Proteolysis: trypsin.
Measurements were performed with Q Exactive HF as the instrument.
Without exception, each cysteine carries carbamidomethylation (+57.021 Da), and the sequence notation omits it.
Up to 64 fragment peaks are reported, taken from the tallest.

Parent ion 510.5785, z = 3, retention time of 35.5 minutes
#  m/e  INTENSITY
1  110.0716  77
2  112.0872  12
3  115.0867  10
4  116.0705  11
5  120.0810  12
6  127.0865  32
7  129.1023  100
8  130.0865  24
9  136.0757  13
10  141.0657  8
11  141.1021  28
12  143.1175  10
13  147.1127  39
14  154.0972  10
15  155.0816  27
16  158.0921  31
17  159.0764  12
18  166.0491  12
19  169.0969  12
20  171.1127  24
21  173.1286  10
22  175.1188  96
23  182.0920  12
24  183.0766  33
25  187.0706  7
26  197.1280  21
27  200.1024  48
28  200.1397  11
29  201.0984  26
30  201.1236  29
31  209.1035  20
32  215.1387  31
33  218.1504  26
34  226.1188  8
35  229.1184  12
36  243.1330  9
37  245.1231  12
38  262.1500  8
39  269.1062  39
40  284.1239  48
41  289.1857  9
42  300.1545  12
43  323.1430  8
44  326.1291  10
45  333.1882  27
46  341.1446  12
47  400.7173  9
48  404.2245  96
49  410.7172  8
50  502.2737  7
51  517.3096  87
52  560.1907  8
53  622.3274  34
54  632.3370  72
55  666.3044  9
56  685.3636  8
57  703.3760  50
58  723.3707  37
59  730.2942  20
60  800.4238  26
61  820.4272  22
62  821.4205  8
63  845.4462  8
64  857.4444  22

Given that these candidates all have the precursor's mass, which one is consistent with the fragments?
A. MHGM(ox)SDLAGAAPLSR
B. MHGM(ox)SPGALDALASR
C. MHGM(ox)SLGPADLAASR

C; MHGM(ox)SLGPADLAASR. Matching the b and y ions to the spectrum gives 5 for A, 8 for B and 14 for C.

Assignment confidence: 0.98
Marked peaks: [(110.0716, "immonium H"), (112.0872, "immonium R-17"), (127.0865, "GP-28 internal"), (141.0657, "AS-18 internal"), (141.1021, "PA-28 internal"), (143.1175, "LG-28 internal"), (155.0816, "GP internal"), (158.0921, "y1-17"), (159.0764, "AS internal"), (169.0969, "PA internal"), (171.1127, "LG internal"), (173.1286, "SL-28 internal"), (175.1188, "y1"), (187.0706, "AD internal"), (201.1236, "SL internal"), (226.1188, "GPA internal"), (229.1184, "DL internal"), (245.1231, "y2-17"), (262.1500, "y2"), (269.1062, "b2"), (284.1239, "PAD internal"), (300.1545, "ADL internal"), (326.1291, "b3"), (333.1882, "y3"), (341.1446, "GPAD internal"), (400.7173, "y8^2"), (404.2245, "y4"), (517.3096, "y5"), (560.1907, "b5"), (632.3370, "y6"), (666.3044, "b7-64"), (685.3636, "y7-18"), (703.3760, "y7"), (730.2942, "b7"), (800.4238, "y8"), (857.4444, "y9")]